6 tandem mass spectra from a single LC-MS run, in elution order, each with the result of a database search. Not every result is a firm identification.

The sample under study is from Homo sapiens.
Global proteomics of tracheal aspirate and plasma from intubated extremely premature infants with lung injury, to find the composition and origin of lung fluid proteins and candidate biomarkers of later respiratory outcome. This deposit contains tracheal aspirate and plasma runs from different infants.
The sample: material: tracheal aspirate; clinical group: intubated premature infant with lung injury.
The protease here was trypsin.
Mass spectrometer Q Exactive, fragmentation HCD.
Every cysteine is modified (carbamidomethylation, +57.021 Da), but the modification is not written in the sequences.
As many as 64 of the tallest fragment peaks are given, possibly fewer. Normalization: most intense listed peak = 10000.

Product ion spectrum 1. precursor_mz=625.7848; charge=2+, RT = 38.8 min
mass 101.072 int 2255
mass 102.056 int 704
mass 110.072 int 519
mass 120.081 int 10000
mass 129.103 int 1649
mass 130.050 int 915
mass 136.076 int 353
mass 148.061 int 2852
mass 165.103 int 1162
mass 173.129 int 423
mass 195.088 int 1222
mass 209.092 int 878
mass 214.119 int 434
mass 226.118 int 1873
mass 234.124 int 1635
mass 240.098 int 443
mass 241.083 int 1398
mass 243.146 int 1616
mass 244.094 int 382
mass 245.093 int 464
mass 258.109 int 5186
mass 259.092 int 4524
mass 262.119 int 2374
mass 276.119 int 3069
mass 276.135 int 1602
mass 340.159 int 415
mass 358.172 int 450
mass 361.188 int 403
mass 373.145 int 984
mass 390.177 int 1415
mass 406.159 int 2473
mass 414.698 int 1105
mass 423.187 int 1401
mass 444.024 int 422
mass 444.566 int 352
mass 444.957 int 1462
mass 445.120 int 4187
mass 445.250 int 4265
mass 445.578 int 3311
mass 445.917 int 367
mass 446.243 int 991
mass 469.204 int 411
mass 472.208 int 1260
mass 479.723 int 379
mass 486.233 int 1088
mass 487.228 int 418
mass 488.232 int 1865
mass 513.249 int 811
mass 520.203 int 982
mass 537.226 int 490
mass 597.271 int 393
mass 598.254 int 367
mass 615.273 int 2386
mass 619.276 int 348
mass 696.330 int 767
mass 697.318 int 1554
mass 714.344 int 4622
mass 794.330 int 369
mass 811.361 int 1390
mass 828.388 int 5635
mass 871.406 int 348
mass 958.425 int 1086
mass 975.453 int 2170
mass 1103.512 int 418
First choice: NKDQEVNFQE
Confidence in the match: very high, 99%
Close rivals: none
Theoretical neutral mass: 1249.5575 Da
Interpreted peaks: 101.072 -> immonium Q, 102.056 -> immonium E, 120.081 -> immonium F, 130.050 -> y1-H2O, 148.061 -> y1, 214.119 -> int(VN), 226.118 -> b2-NH3, 234.124 -> int(NF-CO), 243.146 -> b2, 244.094 -> int(DQ), 258.109 -> y2-H2O, 259.092 -> y2-NH3, 262.119 -> int(NF), 276.119 -> y2, 276.135 -> int(FQ), 340.159 -> b3-H2O, 358.172 -> b3, 361.188 -> int(VNF), 390.177 -> int(NFQ), 406.159 -> y3-NH3, 414.698 -> b7 2+, 423.187 -> y3, 469.204 -> b4-NH3, 479.723 -> b8-NH3 2+, 486.233 -> b4, 488.232 -> b8 2+, 520.203 -> y4-NH3, 537.226 -> y4, 598.254 -> b5-NH3, 615.273 -> b5, 619.276 -> y5-NH3, 696.330 -> b6-H2O, 697.318 -> b6-NH3, 714.344 -> b6, 811.361 -> b7-NH3, 828.388 -> b7, 958.425 -> b8-NH3, 975.453 -> b8, 1103.512 -> b9

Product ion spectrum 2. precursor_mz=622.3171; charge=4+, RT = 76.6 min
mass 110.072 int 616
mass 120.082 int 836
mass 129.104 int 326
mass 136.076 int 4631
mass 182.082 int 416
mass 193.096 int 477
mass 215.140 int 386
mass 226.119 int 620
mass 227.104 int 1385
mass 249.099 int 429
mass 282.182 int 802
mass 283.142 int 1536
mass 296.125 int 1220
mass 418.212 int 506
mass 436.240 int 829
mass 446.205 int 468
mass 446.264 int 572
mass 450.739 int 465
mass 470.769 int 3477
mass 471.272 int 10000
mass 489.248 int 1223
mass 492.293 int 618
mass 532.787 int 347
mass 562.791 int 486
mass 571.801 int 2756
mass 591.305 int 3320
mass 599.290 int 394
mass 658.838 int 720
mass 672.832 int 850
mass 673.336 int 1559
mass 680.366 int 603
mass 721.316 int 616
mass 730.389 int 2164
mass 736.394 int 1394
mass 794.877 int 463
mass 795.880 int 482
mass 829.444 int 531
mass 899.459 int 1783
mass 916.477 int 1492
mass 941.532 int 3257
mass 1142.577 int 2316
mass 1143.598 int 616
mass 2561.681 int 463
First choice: HKLDELYPQGYPESVIQHLGY
Confidence in the match: very high, 99%
Close rivals: none
Theoretical neutral mass: 2485.2278 Da
Interpreted peaks: 110.072 -> immonium H, 136.076 -> immonium Y, 182.082 -> y1, 226.119 -> int(PQ), 227.104 -> int(PE), 283.142 -> int(PQG), 446.205 -> int(YPQG), 489.248 -> y4, 492.293 -> int(IQHL), 562.791 -> b9 2+, 571.801 -> y10 2+, 591.305 -> b10 2+, 672.832 -> b11 2+, 673.336 -> y12-NH3 2+, 730.389 -> y6, 736.394 -> b6, 829.444 -> y7, 899.459 -> b7, 916.477 -> y8, 1142.577 -> y10

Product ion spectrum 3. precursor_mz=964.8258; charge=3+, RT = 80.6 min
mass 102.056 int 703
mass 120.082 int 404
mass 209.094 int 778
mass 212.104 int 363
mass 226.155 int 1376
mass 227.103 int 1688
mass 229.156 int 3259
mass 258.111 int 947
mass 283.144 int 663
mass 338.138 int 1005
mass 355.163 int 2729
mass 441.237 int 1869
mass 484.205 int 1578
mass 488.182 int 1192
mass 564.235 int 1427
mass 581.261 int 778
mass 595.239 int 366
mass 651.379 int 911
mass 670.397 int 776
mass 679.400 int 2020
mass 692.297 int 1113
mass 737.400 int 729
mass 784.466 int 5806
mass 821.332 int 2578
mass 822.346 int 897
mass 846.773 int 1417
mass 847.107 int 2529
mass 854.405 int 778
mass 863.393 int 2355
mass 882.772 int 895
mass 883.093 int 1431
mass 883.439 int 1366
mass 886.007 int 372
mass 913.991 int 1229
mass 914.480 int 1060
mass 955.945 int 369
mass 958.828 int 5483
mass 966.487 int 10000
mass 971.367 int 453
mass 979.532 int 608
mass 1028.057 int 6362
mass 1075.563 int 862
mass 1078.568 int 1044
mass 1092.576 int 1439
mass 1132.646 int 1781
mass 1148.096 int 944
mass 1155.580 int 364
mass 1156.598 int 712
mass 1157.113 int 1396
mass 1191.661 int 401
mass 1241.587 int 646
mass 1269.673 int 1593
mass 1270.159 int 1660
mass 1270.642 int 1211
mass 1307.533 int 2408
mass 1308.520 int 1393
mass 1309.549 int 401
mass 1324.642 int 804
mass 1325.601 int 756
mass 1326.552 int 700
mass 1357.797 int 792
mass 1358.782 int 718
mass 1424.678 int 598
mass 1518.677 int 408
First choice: QPEPEQEPGMSDPLPKPLRDPLPDPL
Confidence in the match: high, 90%
Close rivals: none
Theoretical neutral mass: 2891.4375 Da
Interpreted peaks: 102.056 -> immonium E, 209.094 -> b2-NH3, 226.155 -> int(PK), 227.103 -> int(PE), 229.156 -> y2, 258.111 -> int(EQ), 338.138 -> b3-NH3, 355.163 -> b3, 441.237 -> y4, 484.205 -> int(EPEQ), 488.182 -> int(PGMSD), 564.235 -> b5-NH3, 581.261 -> b5, 651.379 -> y6, 670.397 -> y12-H2O 2+, 679.400 -> y12 2+, 692.297 -> b6-NH3, 784.466 -> y14 2+, 821.332 -> b7-NH3, 846.773 -> y23 3+, 847.107 -> y23 3+ isotope, 958.828 -> precursor-H2O 3+, 979.532 -> y18 2+, 1028.057 -> y19 2+, 1092.576 -> y20 2+, 1132.646 -> y10, 1148.096 -> y21-NH3 2+, 1156.598 -> y21 2+, 1269.673 -> y23 2+, 1307.533 -> b12-H2O, 1308.520 -> b12-NH3, 1357.797 -> y12

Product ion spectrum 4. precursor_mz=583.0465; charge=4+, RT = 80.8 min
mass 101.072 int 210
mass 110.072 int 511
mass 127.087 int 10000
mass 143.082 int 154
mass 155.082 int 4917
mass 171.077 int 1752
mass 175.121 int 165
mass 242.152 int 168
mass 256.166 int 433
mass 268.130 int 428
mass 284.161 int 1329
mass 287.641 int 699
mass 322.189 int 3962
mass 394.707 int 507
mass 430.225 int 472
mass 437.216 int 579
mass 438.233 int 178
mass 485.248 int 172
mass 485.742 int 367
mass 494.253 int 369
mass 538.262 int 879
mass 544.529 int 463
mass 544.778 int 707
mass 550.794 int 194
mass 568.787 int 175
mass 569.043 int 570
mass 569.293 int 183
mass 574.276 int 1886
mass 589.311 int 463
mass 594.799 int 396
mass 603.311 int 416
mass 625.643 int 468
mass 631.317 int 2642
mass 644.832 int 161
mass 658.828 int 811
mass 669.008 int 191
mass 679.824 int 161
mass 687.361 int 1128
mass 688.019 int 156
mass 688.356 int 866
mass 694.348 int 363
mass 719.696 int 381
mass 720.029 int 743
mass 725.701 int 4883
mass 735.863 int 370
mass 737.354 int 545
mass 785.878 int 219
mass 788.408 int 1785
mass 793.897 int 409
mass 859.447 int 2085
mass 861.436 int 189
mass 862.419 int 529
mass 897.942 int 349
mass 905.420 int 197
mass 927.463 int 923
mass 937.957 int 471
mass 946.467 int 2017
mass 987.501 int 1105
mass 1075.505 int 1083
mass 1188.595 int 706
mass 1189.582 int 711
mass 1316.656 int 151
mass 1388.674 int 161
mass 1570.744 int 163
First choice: GPP[Oxidation]GLPAHLDEELQATLHDFR
Confidence in the match: moderate, 65%
Close rivals: GP[Oxidation]PGLPAHLDEELQATLHDFR (very low, 5%)
The doubt is over which residue is modified.
Interpreted peaks (first sequence): 101.072 -> immonium Q, 110.072 -> immonium H, 127.087 -> a2, 143.082 -> int(P[Oxidation]G-CO), 155.082 -> b2, 171.077 -> int(P[Oxidation]G), 175.121 -> y1, 242.152 -> int(LQ), 268.130 -> b3, 284.161 -> int(P[Oxidation]GL), 287.641 -> y4 2+, 322.189 -> y2, 394.707 -> y6 2+, 430.225 -> y7 2+, 437.216 -> y3, 438.233 -> b5, 485.248 -> y8-H2O 2+, 485.742 -> y8-NH3 2+, 494.253 -> y8 2+, 544.529 -> y19 4+, 544.778 -> y19 4+ isotope, 550.794 -> y9 2+, 568.787 -> y20 4+, 574.276 -> y4, 589.311 -> int(P[Oxidation]GLPAH), 631.317 -> y16 3+, 669.008 -> y17 3+, 687.361 -> y5, 688.019 -> y18 3+, 725.701 -> y19 3+, 735.863 -> b14 2+, 737.354 -> y12 2+, 788.408 -> y6, 793.897 -> y13 2+, 859.447 -> y7, 862.419 -> y14 2+, 897.942 -> y15 2+, 946.467 -> y16 2+, 987.501 -> y8

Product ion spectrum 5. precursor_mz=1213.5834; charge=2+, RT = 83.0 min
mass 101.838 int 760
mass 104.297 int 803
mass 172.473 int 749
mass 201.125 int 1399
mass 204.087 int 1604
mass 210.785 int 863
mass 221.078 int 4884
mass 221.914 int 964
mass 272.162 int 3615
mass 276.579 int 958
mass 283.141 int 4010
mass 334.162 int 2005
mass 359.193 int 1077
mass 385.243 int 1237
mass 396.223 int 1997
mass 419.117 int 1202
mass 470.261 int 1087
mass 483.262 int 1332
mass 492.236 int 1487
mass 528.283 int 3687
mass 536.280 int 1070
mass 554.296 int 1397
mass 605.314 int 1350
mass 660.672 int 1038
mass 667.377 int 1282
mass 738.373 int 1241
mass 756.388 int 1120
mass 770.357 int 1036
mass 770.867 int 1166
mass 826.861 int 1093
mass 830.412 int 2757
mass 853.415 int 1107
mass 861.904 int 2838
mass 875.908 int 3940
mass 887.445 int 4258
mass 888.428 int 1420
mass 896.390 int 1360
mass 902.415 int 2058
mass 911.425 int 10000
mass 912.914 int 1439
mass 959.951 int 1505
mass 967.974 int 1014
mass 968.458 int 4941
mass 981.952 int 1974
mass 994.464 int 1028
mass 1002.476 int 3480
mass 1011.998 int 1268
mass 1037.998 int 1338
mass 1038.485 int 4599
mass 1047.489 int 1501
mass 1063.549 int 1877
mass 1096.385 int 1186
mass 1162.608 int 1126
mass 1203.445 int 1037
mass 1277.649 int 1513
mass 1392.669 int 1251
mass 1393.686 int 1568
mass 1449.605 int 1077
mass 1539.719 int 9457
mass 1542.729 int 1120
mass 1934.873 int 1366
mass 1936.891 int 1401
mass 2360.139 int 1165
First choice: VADALTNAVAHVDDM[Oxidation]PNALSALSD
Confidence in the match: very high, 99%
Close rivals: none
Theoretical neutral mass: 2425.1431 Da
Interpreted peaks: 201.125 -> int(LS), 221.078 -> y2, 272.162 -> int(ALS), 283.141 -> int(PNA), 334.162 -> y3, 359.193 -> int(SALS), 385.243 -> int(LSAL), 396.223 -> int(PNAL), 470.261 -> b5, 492.236 -> y5, 554.296 -> int(PNALSA), 605.314 -> y6, 738.373 -> b8-H2O, 756.388 -> b8, 770.357 -> b15 2+, 875.908 -> b17 2+, 887.445 -> y9, 902.415 -> b18-H2O 2+, 911.425 -> b18 2+, 967.974 -> b19 2+, 1002.476 -> b20-H2O 2+, 1037.998 -> b21-H2O 2+, 1038.485 -> b21-NH3 2+, 1063.549 -> b11, 1162.608 -> b12, 1277.649 -> b13, 1392.669 -> b14, 1539.719 -> b15

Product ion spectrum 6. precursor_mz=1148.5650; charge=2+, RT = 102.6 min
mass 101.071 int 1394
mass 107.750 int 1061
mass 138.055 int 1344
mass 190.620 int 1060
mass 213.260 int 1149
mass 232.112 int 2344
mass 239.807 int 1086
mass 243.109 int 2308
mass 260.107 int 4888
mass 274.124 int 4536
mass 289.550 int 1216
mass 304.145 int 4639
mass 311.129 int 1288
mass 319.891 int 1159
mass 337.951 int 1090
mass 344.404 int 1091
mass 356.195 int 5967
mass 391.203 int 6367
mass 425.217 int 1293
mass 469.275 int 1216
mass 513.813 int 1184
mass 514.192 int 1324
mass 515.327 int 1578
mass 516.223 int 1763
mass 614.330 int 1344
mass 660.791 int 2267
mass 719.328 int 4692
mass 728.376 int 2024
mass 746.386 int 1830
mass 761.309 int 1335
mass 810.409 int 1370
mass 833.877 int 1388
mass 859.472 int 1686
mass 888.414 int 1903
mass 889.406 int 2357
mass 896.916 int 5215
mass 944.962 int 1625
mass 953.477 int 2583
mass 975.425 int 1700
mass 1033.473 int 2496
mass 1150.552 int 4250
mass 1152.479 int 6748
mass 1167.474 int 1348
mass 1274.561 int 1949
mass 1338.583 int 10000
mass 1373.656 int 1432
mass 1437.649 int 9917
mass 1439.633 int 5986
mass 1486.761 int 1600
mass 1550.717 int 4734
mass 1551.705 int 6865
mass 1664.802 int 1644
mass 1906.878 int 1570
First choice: RM[Oxidation]PCAEDYLSVVLNQLCVL
Confidence in the match: very high, 98%
Close rivals: none
Theoretical neutral mass: 2295.1061 Da
Interpreted peaks: 101.071 -> immonium Q, 232.112 -> int(CV-CO), 243.109 -> int(NQ), 260.107 -> int(CV), 274.124 -> int(LC), 304.145 -> b2, 356.195 -> int(LNQ), 391.203 -> y3, 469.275 -> int(LNQL), 516.223 -> int(NQLC), 660.791 -> b11-H2O 2+, 719.328 -> b12 2+, 746.386 -> y6, 761.309 -> b6, 859.472 -> y7, 888.414 -> b15-NH3 2+, 896.916 -> b15 2+, 944.962 -> b16-NH3 2+, 953.477 -> b16 2+, 1033.473 -> b17 2+, 1152.479 -> b9, 1338.583 -> b11, 1373.656 -> b12-CH4SO, 1437.649 -> b12, 1550.717 -> b13, 1664.802 -> b14